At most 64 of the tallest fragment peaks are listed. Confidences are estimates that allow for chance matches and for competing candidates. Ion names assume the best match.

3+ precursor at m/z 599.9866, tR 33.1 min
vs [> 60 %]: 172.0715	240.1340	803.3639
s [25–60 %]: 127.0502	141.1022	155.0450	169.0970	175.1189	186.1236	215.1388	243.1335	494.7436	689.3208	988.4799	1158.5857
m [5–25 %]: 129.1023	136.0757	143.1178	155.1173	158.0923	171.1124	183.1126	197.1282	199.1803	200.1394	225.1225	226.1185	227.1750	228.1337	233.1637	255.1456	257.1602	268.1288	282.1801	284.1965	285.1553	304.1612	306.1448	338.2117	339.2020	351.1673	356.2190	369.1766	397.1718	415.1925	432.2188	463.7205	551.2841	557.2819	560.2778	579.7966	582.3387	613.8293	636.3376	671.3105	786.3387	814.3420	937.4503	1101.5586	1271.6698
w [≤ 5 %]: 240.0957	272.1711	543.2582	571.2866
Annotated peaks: 175.1189 y_1, 304.1612 y_2, 432.2188 y_3, 560.2778 y_4, 689.3208 y_5, 803.3639 y_6, 988.4799 y_7, 494.7436 y_7^2+, 1101.5586 y_8, 551.2841 y_8^2+, 1158.5857 y_9, 579.7966 y_9^2+, 1271.6698 y_10, 636.3376 y_10^2+, 172.0715 b_2, 285.1553 b_3, 158.0923 y_1-NH3, 415.1925 y_3-NH3, 671.3105 y_5-H2O, 786.3387 y_6-NH3, 571.2866 y_9-NH3^2+, 155.0450 b_2-NH3, 268.1288 b_3-NH3, 397.1718 b_4-NH3, 257.1602 a_3, 143.1178 internal-LG-CO, 171.1124 internal-LG, 199.1803 internal-LL-CO, 200.1394 internal-NL-CO, 215.1388 internal-LE-CO, 225.1225 internal-LE-H2O, 227.1750 internal-LL, 228.1337 internal-NL, 243.1335 internal-LE, 284.1965 internal-LLG, 356.2190 internal-LEL
Rank 1: GNLELLGLK[Carbamidomethyl]NEQQER
Posterior probability: 90%
PTMs: carbamidomethylation on K9 | Calculated monoisotopic mass: 1796.9381 Da | Precursor mass error: -0.1 ppm | Backbone bonds with an ion: 12 of 14 | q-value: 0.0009 | Stretches of unproven order: G1-N2, E4-L5

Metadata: Protein digestion was performed with trypsin. MS/MS fragmentation: HCD.